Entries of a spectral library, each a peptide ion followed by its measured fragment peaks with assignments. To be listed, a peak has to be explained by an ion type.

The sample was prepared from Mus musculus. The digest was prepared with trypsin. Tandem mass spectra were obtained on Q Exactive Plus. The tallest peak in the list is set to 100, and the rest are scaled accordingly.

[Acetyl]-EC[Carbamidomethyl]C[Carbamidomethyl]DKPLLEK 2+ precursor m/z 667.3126
147.113 : 100 y1
599.378 : 100 y5
129.103 : 95 y1-18
258.146 : 74 y2-18
130.087 : 66 y1-17
276.156 : 56 y2
1002.531 : 52 y8
389.241 : 40 y3
658.302 : 33 precursor-18(2+)
314.080 : 28 b2-18
144.066 : 26 a1
842.498 : 26 y7
102.056 : 25 imm(E)
133.043 : 23 imm(C(cam))
453.271 : 22 PLLE internal
211.145 : 19 PL internal
324.228 : 19 PLL internal
581.368 : 18 y5-18
332.091 : 15 b2
927.376 : 13 b7-18
502.324 : 11 y4
404.161 : 10 C[Carbamidomethyl]DK internal
276.065 : 10 C[Carbamidomethyl]D internal
243.135 : 9 LE internal
215.139 : 8 LE-28 internal
304.096 : 8 a2
985.512 : 8 y8-17
814.288 : 8 b6-18
1040.455 : 8 b8-18
P(correct): 90%